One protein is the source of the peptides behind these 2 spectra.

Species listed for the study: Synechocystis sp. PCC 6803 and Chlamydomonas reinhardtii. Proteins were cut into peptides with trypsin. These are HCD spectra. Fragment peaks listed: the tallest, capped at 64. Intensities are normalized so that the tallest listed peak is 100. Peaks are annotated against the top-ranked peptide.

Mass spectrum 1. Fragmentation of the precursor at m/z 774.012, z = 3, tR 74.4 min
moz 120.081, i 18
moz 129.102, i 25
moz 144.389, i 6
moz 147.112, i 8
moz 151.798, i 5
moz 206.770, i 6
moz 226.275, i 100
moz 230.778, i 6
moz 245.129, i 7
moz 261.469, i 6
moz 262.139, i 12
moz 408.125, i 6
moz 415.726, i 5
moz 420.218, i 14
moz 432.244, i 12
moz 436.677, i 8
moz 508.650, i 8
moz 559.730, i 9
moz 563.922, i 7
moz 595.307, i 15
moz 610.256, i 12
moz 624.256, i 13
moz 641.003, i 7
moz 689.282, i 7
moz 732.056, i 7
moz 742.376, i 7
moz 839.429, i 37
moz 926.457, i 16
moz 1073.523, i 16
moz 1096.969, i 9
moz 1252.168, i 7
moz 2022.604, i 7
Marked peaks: 120.081 [immonium F], 129.102 [y1-H2O+], 147.112 [y1+], 245.129 [internal-PF], 262.139 [y2+], 420.218 [y7++], 432.244 [y4+], 559.730 [b9++], 595.307 [y5+], 624.256 [b10++], 689.282 [b11-NH3++], 742.376 [y6+], 839.429 [y7+], 926.457 [y8+], 1073.523 [y9+]
Suggested sequence: KDEDREDETEFSPFYGIDK
Assignment confidence: 0.99

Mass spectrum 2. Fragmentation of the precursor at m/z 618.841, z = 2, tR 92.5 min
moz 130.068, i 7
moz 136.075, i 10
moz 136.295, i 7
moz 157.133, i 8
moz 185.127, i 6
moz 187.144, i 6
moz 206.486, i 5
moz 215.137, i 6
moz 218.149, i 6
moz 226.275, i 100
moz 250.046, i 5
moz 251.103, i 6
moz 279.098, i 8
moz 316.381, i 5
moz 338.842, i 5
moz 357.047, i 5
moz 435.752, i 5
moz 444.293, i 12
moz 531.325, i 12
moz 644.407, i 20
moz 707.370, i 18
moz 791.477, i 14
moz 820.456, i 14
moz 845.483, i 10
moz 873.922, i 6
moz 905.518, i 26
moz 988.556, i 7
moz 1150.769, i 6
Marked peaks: 157.133 [a2+], 185.127 [b2+], 444.293 [y4+], 531.325 [y5+], 644.407 [y6+], 791.477 [y7+], 905.518 [y8+], 988.556 [y9-CH4SO+]
Suggested sequence: ALM(ox)NFLSGVLR
Assignment confidence: 0.99

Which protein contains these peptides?
Coatomer subunit gamma (CHLRE_06g310750v5, A0A2K3DRN1, Chlamydomonas reinhardtii).

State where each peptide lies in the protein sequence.
KDEDREDETEFSPFYGIDK (18-36), ALMNFLSGVLR (411-421).

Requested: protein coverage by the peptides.
The peptides include 30 of the 899 residues of the protein (3%).